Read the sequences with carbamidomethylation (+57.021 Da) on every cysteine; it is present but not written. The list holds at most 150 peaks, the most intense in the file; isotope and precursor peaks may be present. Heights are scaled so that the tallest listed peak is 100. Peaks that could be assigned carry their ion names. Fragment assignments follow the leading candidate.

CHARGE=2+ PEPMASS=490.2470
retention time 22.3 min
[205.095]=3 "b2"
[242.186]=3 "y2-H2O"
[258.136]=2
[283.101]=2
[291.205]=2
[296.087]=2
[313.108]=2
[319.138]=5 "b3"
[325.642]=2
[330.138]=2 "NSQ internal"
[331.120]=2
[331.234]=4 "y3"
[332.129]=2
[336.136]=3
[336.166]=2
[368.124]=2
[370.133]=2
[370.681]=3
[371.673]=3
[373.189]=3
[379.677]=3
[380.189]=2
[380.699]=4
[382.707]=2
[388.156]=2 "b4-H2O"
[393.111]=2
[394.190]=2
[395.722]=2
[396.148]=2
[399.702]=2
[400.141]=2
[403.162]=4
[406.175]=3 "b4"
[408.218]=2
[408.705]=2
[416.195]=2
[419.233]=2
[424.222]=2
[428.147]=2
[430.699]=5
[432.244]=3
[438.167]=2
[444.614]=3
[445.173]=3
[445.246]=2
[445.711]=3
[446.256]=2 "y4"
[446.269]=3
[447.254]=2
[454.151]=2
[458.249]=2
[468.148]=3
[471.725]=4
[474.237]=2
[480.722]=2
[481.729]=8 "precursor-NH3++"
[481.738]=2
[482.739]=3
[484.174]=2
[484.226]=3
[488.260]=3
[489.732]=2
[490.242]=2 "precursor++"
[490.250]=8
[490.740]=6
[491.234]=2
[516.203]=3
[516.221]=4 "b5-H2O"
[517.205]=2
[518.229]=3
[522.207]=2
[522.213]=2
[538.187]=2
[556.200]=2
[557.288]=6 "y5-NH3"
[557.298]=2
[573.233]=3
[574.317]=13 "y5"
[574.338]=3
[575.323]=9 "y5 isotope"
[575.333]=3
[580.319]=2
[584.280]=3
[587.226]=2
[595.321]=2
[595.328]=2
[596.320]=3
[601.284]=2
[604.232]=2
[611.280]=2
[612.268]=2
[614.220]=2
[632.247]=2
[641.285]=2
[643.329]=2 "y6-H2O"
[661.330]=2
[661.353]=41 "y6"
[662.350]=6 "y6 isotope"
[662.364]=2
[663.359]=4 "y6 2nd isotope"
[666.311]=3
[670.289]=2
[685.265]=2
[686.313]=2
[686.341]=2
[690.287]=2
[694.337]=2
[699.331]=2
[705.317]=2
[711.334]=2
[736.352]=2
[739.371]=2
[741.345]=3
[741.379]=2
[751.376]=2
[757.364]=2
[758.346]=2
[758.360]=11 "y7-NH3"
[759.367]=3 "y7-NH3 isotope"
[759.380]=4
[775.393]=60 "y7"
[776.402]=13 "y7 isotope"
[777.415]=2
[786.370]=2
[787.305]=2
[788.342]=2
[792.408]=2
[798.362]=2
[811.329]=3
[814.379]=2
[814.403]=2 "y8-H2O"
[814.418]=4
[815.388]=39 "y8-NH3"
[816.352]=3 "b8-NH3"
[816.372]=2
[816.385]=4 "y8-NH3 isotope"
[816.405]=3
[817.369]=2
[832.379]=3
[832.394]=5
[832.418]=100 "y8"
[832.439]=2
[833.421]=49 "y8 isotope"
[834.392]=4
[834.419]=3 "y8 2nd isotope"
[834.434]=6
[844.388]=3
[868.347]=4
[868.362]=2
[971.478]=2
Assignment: FGNSQDALK
Assignment confidence: very strong, 99%
Modified residues: none; Formula: C42H66N12O15; Explained intensity: 57%; Bonds covered: 6 of 8; From protein: Tungsten-containing aldehyde ferredoxin oxidoreductase (NEF87_000081, A0ABY6HJT9); Residues: 429-437; Measured neutral mass: 978.479 Da

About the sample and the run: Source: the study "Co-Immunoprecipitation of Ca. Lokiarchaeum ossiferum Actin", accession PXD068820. The sample was prepared from Candidatus Lokiarchaeum ossiferum. Mild formaldehyde crosslinking, detergent lysis, anti-Lokiactin or IgG magnetic-bead IP; on-bead LysC/trypsin digestion, C18 StageTips; nanoLC (Aurora C18, 60 min gradient) on timsTOF HT in DDA-PASEF mode; FragPipe label-free quantification. Conditions of this sample: material: formaldehyde-crosslinked cell lysate; treatment: anti-Lokiactin antibody pull-down; extract: immunoprecipitation, on-bead digest. Proteolysis: trypsin. Mass spectrometer used: timsTOF HT.